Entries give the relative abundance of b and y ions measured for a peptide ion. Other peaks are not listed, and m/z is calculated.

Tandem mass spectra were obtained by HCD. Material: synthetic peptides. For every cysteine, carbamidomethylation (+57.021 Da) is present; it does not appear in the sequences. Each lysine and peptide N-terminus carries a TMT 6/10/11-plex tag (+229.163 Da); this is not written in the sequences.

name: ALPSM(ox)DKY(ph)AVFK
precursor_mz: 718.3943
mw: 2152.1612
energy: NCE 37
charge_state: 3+
mzs: [301.21,376.28,414.29,511.34,523.34,598.38,609.35,622.41,647.37,693.45,704.89,745.41,766.39,778.40,815.92,860.44,870.45,889.45,936.48,1777.90]
intensities: [70,33,100,1,30,9,4,13,85,14,10,2,4,1,4,9,15,3,6,2]
ion: ["b1","y1","b2","b3","y2","b4","b7^2","y3","y6^2","y4","y7^2","b5","b9^2","y8^2","b10^2","b6","y10^2","b11^2","y5","b11"]

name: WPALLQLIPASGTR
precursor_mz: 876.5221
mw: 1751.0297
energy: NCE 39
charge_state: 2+
mzs: [175.12,276.17,333.19,416.25,420.22,491.26,513.30,584.34,588.31,668.90,697.42,701.39,810.51,814.48,938.57,942.54,1051.65,1055.62,1164.73,1168.70,1239.74,1336.79]
intensities: [12,1,3,100,4,1,2,12,26,1,13,8,6,7,7,8,6,8,3,4,3,33]
ion: ["y1","y2","y3","b1","y4","y5","b2","b3","y6","y13^2","b4","y7","b5","y8","b6","y9","b7","y10","b8","y11","y12","y13"]

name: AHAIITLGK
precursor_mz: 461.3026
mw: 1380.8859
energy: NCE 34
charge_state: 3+
mzs: [219.64,255.16,273.69,301.21,311.70,368.24,376.28,418.76,433.30,438.27,509.30,546.38,622.39,647.43,735.47,760.51,836.52]
intensities: [19,43,2,4,35,10,11,5,100,31,77,42,42,50,5,14,1]
ion: ["b2^2","b3^2","y3^2","b1","b4^2","b5^2","y1","b6^2","y2","b2","b3","y3","b4","y4","b5","y5","b6"]

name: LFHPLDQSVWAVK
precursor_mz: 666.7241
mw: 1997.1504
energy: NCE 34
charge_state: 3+
mzs: [314.19,343.25,362.72,366.73,376.28,419.26,475.34,476.78,490.32,540.81,546.38,584.32,627.38,633.86,686.40,726.90,732.46,762.41,831.53,837.52,918.56,952.55,1046.62,1080.60,1161.65,1167.64,1266.70]
intensities: [13,7,7,3,53,18,62,61,18,56,87,54,78,19,3,8,100,11,14,4,11,7,4,1,7,2,3]
ion: ["b3^2","b1","b4^2","y4^2","y1","b5^2","y2","b6^2","b2","b7^2","y3","b8^2","b3","b9^2","y10^2","b10^2","y4","b11^2","y5","b5","y6","b6","y7","b7","y8","b8","b9"]